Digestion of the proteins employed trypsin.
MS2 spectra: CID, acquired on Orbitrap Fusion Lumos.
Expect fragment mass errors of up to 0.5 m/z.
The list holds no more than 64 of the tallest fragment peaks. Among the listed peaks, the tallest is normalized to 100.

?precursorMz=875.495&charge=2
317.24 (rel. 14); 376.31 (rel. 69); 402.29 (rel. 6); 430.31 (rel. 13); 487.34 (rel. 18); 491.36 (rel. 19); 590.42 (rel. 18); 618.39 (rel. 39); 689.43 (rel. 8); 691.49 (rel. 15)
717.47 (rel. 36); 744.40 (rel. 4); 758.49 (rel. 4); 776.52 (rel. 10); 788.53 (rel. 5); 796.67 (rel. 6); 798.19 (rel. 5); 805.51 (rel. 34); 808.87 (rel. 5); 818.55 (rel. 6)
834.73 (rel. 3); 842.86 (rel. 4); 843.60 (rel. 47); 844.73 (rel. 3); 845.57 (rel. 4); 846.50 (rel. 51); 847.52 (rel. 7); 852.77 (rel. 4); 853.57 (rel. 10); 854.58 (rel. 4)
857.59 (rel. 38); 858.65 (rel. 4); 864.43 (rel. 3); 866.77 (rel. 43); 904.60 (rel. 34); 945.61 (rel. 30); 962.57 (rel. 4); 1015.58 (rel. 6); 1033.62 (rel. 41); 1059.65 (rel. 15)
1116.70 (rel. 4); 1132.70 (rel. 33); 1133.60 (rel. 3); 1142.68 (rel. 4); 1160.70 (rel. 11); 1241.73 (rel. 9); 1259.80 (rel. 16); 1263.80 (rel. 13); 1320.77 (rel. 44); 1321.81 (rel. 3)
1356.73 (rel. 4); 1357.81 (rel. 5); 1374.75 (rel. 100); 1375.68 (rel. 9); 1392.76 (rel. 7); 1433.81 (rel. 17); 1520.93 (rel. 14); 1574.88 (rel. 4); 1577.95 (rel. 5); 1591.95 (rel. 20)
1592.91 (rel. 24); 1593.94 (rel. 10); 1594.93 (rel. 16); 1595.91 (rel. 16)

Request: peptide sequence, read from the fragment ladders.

From precursor m/z 875.495 and charge 2+, the neutral mass comes to 1748.975 Da.

Reading the y ions from the C-terminus, with water plus a proton (19.018) as the start:
y1 376.31: +357.29 = K(+229.16)
y2 491.36: +115.05 = D
y3 590.42: +99.06 = V
y4 691.49: +101.07 = T
y5 805.51: +114.02 = N
y6 904.60: +99.09 = V
y7 1033.62: +129.02 = E
y8 1132.70: +99.08 = V
y9 1263.80: +131.10 = M
y10 1320.77: +56.97 = G
y11 1433.81: +113.04 = L/I
End of the y ladder to MH+: 316.17 = S with the terminal +229.16

Here is the b series, read from the N-terminus and starting from a proton (1.007):
b1 317.24: +316.23 = S with the terminal +229.16
b2 430.31: +113.07 = L/I
b3 487.34: +57.03 = G
b4 618.39: +131.05 = M
b5 717.47: +99.08 = V
b6 846.50: +129.03 = E
b7 945.61: +99.11 = V
b8 1059.65: +114.04 = N
b9 1160.70: +101.05 = T
b10 1259.80: +99.10 = V
b11 1374.75: +114.95 = D
How far from the last b ion to MH+ minus water? 357.22 = K(+229.16)

Answer: the peptide is [+229.1629]-SIGMVEVNTVDK[+229.1629], with calculated mass 1748.975 Da. Note that the steps do not separate L from I.

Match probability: 99%
Labelled peaks:
1374.75  b11+
376.31  y1+
846.50  b6+
1320.77  y10+
866.77  p-H2O++
1033.62  y7+
618.39  b4+
717.47  b5+
904.60  y6+
805.51  y5+
1132.70  y8+
945.61  b7+
491.36  y2+
487.34  b3+
590.42  y3+
1433.81  y11+
1259.80  b10+
1059.65  b8+
691.49  y4+
317.24  b1+
1263.80  y9+
430.31  b2+
1160.70  b9+
1241.73  b10-H2O+
1375.68  b11+ isotope
689.43  a5+
847.52  b6+ isotope
402.29  a2+
1015.58  y7-H2O+
818.55  a6+
1357.81  b11-NH3+
788.53  y5-NH3+
1356.73  b11-H2O+
1142.68  b9-H2O+
1133.60  y8+ isotope
1321.81  y10+ isotope